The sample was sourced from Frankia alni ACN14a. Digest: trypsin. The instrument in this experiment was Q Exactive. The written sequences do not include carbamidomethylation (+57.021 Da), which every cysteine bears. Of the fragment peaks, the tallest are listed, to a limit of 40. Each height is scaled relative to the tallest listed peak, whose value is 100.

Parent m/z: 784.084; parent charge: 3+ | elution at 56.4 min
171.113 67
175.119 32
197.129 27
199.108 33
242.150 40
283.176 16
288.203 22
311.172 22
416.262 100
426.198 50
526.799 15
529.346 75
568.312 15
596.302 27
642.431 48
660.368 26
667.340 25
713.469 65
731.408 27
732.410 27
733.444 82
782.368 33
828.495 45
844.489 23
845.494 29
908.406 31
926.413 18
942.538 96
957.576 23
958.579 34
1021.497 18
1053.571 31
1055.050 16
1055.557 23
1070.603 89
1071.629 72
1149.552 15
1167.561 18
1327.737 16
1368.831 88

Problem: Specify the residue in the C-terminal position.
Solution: R (arginine).

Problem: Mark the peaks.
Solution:
| m/z | ion |
|---|---|
| 171.113 | int(AV) |
| 175.119 | y1 |
| 197.129 | int(VP) |
| 242.150 | b3 |
| 288.203 | y2 |
| 311.172 | int(VPGG) |
| 416.262 | y4 |
| 426.198 | int(PGGVD) |
| 526.799 | y10-H2O^2 |
| 529.346 | y5 |
| 642.431 | y6 |
| 667.340 | b8 |
| 713.469 | y7 |
| 828.495 | y8 |
| 942.538 | y9 |
| 1053.571 | y10-NH3 |
| 1055.050 | y22^2 |
| 1055.557 | y22^2+i |
| 1070.603 | y10 |
| 1149.552 | b14-H2O |
| 1167.561 | b14 |
| 1327.737 | y13 |

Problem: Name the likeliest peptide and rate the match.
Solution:
1. AAVPGGVDGLADGSIQNDALLGAIR [0.99]

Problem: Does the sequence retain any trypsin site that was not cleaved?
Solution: There are none.

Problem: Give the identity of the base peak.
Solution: Peak at m/z 416.262, assigned y4: the last 4 residues (GAIR), charge 1+.

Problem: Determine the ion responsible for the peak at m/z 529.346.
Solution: m/z 529.346 is labelled y5, which refers to the last 5 residues (LGAIR), charge 1+.